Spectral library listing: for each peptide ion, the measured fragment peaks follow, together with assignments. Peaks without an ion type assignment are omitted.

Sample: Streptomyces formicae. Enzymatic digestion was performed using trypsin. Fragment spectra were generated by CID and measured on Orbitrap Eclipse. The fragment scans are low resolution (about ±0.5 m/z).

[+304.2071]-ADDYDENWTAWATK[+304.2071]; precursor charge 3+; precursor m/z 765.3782
451.31,55 = y(1)
552.36,76 = y(2)
553.37,6 = y(2) iso1
605.34,26 = y(3)-H2O
623.44,44 = y(3)
624.41,6 = y(3) iso1
657.30,23 = b(8)^2+
698.89,19 = b(9)-H2O^2+
707.78,17 = b(9)^2+
734.33,100 = b(10)-H2O^2+
741.44,11 = a(4)
743.31,16 = b(10)^2+
791.50,25 = y(4)-H2O
809.49,30 = y(4)
810.44,5 = y(4) iso1
827.27,5 = b(11)-H2O^2+
836.36,53 = b(11)^2+
871.90,82 = b(12)^2+
880.54,8 = y(5)
913.41,6 = b(13)-H2O^2+
922.39,51 = b(13)^2+
981.58,5 = y(6)
1127.52,10 = b(7)
1313.52,5 = b(8)
1485.62,20 = b(10)
1486.63,11 = b(10) iso1
Reliability: confident

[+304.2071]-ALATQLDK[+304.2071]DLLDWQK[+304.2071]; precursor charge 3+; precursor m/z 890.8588
376.28,8 = b(1)
451.38,17 = y(1)
489.33,9 = b(2)
560.37,7 = b(3)
562.45,7 = y(2)-NH3
579.40,13 = y(2)
661.40,5 = b(4)
725.47,13 = b(8)^2+
765.48,85 = y(3)
766.44,18 = y(3) iso1
782.94,44 = b(9)^2+
789.37,6 = b(5)
827.51,43 = y(8)^2+
839.56,27 = b(10)^2+
880.47,20 = y(4)
881.49,6 = y(4) iso1
902.55,6 = b(6)
944.65,6 = b(12)-H2O^2+
953.55,100 = b(12)^2+
993.59,12 = y(5)
994.64,6 = y(5) iso1
1005.57,5 = y(11)^2+
1017.60,28 = b(7)
1018.48,11 = b(7) iso1
1046.62,14 = b(13)^2+
1056.01,10 = y(12)^2+
1091.54,9 = y(13)^2+
1106.62,34 = y(6)
1107.73,7 = y(6) iso1
1111.09,19 = b(14)^2+
1148.16,12 = y(14)^2+
1221.74,18 = y(7)
1222.71,5 = y(7) iso1
1906.00,5 = b(12)
Reliability: confident

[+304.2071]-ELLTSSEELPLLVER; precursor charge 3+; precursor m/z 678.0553
304.18,11 = y(2)
363.74,10 = y(6)^2+
403.23,11 = y(3)
420.23,3 = y(7)^2+
516.36,8 = y(4)
523.84,17 = b(7)-H2O^2+
532.80,8 = b(7)^2+
597.31,66 = b(8)^2+
629.29,6 = y(5)
644.85,4 = b(9)-H2O^2+
653.85,61 = b(9)^2+
660.35,20 = b(3)
661.25,3 = b(3) iso1
726.50,100 = y(6)
727.48,29 = y(6) iso1
758.93,7 = b(11)^2+
761.48,8 = b(4)
815.49,21 = b(12)^2+
839.59,19 = y(7)
840.56,4 = y(7) iso1
848.55,9 = b(5)
865.00,28 = b(13)^2+
935.56,5 = b(6)
968.58,17 = y(8)
969.55,6 = y(8) iso1
1097.59,2 = y(9)
1193.57,8 = b(8)
1194.63,3 = b(8) iso1
1306.68,9 = b(9)
1307.60,4 = b(9) iso1
Reliability: confident

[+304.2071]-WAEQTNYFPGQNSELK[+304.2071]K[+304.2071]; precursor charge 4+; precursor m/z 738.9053
451.46,9 = y(1)
452.30,2 = y(1) iso1
537.47,35 = y(9)^3+
586.44,18 = y(10)^3+
599.33,55 = b(7)^2+
664.18,16 = y(6)^2+ or b(8)-H2O^2+
672.85,22 = b(8)^2+
756.45,4 = y(8)^2+
805.02,100 = y(9)^2+
819.44,3 = b(4)
878.51,18 = y(10)^2+
920.54,2 = b(5)
960.05,4 = y(11)^2+
1017.08,2 = y(12)^2+
1034.50,4 = b(6)
1197.54,9 = b(7)
1198.53,5 = b(7) iso1
1344.72,11 = b(8)
1345.66,7 = b(8) iso1
Reliability: confident

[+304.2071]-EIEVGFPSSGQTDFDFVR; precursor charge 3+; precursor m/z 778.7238
416.83,20 = b(5)^2+
421.26,7 = y(3)
490.45,20 = b(6)^2+
536.31,7 = y(4)
547.34,5 = b(2)
669.78,21 = y(12)-NH3^2+ or y(12)-H2O^2+
676.39,24 = b(3)
677.36,13 = b(3) iso1
678.32,77 = y(12)^2+
683.40,6 = y(5)
771.41,16 = y(14)-H2O^2+
798.45,8 = y(6)
799.34,5 = y(6) iso1
820.90,5 = y(15)-H2O^2+
832.51,43 = b(5)
833.43,20 = b(5) iso1
899.52,13 = y(7)
979.62,100 = b(6)
980.58,77 = b(6) iso1
1009.46,55 = y(8)-H2O
1027.45,6 = y(8)
1080.97,17 = b(17)^2+
1084.48,17 = y(9)
1085.50,14 = y(9) iso1
1171.51,5 = y(10)
1337.62,6 = y(12)-H2O
1338.59,8 = y(12)-NH3
1355.64,20 = y(12)
Reliability: confident